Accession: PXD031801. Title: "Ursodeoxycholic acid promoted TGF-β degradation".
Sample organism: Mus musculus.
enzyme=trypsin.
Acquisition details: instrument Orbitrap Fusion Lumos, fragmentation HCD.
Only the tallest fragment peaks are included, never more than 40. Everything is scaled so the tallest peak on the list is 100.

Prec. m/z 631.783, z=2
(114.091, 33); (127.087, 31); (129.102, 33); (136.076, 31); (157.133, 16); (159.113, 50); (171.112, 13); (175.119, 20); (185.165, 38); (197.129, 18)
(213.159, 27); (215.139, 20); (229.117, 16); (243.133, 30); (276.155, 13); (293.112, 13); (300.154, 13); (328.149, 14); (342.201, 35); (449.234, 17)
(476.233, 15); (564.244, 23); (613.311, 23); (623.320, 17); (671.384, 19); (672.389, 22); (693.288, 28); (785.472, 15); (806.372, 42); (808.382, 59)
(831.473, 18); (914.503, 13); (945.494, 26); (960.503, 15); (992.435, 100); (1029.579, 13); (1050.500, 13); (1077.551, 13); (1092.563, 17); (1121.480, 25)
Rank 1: [+42.0106]-VEGELEEMER
P(correct): 0.90
Lower-ranked matches: -
Modifications: acetylation on the N-terminus
Chemical formula: C51H83N13O22S
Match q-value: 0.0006
Taxon: Mus musculus
Neutral mass: 1261.551 Da
Order not shown by the fragments: E7-E9
Fragment matches:
| m/z | ion |
|---|---|
| 992.435 | y8 |
| 806.372 | y6 |
| 114.091 | a1 |
| 243.133 | a2 |
| 693.288 | y5 |
| 1121.480 | y9 |
| 564.244 | y4 |
| 175.119 | y1 |
| 328.149 | b3 |
| 300.154 | a3 |